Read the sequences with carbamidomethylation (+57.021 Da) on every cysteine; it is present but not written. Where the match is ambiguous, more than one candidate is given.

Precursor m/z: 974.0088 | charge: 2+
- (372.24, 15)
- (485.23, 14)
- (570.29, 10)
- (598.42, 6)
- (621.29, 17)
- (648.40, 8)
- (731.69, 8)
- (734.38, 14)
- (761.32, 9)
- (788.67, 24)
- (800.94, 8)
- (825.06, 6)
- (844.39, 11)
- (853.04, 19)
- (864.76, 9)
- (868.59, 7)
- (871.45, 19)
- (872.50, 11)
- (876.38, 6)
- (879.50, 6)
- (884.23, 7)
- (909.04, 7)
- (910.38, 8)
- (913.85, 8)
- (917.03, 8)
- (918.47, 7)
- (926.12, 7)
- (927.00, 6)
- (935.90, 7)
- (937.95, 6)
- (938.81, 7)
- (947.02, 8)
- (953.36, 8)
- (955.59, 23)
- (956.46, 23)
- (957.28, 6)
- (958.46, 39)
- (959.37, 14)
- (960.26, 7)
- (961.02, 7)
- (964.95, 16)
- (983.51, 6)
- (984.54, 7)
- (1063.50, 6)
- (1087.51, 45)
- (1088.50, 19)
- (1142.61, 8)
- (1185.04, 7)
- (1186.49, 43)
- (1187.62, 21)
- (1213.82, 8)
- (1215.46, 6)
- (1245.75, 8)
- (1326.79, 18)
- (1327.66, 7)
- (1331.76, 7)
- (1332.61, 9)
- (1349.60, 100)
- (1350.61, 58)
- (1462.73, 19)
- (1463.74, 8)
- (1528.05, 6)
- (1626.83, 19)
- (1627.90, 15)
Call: LEELIYVESHLSNVSSK
Est. probability: 99%
Modifications: none | Monoisotopic mass: 1945.9997 Da | Precursor mass error: +1.7 ppm | Matched intensity: 68% | Bonds covered: 11 of 16 | Protein's organism: Ceratopteris richardii | Order taken from the database: L1-E2, S12-V14, S15-K17
Matched peaks: 1349.60 y12; 1350.61 y12 iso1; 1087.51 y10; 1186.49 y11; 958.46 y9; 788.67 y14 2+; 1187.62 y11 iso1; 1088.50 y10 iso1; 1626.83 b14; 853.04 y15 2+; 1462.73 y13; 871.45 y8; 1326.79 b11; 621.29 y6; 964.95 precursor-H2O 2+; 1627.90 b14 iso1; 372.24 b3; 959.37 y9 iso1; 485.23 b4; 734.38 y7; 872.50 y8 iso1; 570.29 a5; 761.32 b6; 1332.61 y12-NH3; 1463.74 y13 iso1; 1327.66 b11 iso1; 1331.76 y12-H2O; 598.42 b5

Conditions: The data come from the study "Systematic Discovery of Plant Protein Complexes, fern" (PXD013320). The specimen is from Ceratopteris richardii. Sample details: run type: fraction series; material: frond extract; extract: native extract, size exclusion chromatography. The proteins underwent trypsin digestion. Which instrument? Orbitrap Fusion. Fragments were measured at unit resolution, so match them within 0.5 m/z.